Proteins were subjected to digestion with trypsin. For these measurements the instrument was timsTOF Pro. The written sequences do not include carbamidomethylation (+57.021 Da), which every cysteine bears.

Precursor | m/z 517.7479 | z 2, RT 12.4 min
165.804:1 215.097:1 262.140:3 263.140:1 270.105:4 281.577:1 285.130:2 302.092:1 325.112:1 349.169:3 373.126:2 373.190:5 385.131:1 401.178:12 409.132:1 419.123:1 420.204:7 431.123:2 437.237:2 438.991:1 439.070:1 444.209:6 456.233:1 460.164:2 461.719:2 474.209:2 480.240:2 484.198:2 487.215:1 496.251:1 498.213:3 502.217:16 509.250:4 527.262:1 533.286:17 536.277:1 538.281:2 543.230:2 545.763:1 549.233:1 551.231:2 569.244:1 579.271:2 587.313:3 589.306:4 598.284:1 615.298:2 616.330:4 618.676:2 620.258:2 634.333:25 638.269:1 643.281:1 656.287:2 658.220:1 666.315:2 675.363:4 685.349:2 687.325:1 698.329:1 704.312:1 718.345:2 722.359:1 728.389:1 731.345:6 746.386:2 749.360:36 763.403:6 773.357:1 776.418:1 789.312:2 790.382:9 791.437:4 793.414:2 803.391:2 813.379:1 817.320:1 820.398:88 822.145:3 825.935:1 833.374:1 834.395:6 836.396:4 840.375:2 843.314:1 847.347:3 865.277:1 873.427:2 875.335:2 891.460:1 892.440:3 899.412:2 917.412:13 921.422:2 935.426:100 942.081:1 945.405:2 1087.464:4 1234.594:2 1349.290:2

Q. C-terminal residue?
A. Lysine, symbol K.

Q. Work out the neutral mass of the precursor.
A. The calculation (m/z − 1.00728) × 2 returns 1033.481 Da.

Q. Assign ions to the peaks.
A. 215.097 b2; 262.140 y2; 349.169 y3; 420.204 y4; 484.198 b5-H2O; 502.217 b5; 533.286 y5; 615.298 b6; 616.330 y6-H2O; 634.333 y6; 731.345 y7-H2O; 749.360 y7; 773.357 b8; 803.391 y8-NH3; 820.398 y8; 917.412 y9-H2O; 935.426 y9

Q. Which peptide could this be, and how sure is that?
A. {"VDADTIASDK": "high, 99%"}

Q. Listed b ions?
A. b2, b5, b6 and b8.

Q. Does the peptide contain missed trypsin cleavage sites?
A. No missed sites.